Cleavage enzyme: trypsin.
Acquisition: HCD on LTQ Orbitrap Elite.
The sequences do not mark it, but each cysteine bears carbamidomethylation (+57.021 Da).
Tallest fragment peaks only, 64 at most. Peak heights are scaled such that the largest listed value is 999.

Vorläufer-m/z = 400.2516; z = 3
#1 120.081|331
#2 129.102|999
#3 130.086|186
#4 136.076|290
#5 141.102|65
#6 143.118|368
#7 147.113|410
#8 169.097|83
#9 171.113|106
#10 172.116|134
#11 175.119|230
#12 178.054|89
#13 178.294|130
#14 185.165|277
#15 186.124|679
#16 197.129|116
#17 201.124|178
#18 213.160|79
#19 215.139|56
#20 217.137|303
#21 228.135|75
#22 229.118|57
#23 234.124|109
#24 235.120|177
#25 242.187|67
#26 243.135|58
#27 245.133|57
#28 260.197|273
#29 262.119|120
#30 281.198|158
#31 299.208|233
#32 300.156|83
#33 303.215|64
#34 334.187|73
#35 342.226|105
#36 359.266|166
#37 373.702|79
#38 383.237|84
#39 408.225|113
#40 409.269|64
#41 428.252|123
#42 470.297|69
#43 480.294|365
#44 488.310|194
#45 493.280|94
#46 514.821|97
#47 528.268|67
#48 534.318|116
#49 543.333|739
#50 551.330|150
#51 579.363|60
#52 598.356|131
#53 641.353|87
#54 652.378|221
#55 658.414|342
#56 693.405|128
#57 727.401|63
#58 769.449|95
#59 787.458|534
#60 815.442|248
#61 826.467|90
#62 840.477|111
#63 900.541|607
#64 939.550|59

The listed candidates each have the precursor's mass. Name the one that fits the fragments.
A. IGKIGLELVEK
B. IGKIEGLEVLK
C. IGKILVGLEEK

Choose B, IGKIEGLEVLK.

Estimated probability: 99%
Matched peaks: 129.102 y1-H2O, 543.333 y10++, 186.124 int GK, 900.541 y8, 787.458 y7, 147.113 y1, 143.118 a2, 658.414 y6, 185.165 int VL-CO, 260.197 y2, 299.208 b3, 488.310 y4, 130.086 y1-NH3, 201.124 int EV-CO, 359.266 y3, 281.198 b3-H2O, 598.356 b6, 428.252 int GKIE, 840.477 b8, 171.113 b2, 514.821 y9++, 769.449 y7-H2O, 300.156 int IEG, 213.160 int VL, 470.297 y4-H2O, 242.187 y2-H2O, 141.102 b3-H2O++, 939.550 b9, 243.135 int IE, 229.118 int EV, 215.139 int IE-CO
Probable second peptide in the scan: MLNFNVPHVK (3+, m/z 400.22): 245.133 b2, 383.237 y3, 480.294 y4, 579.363 y5, 693.405 y6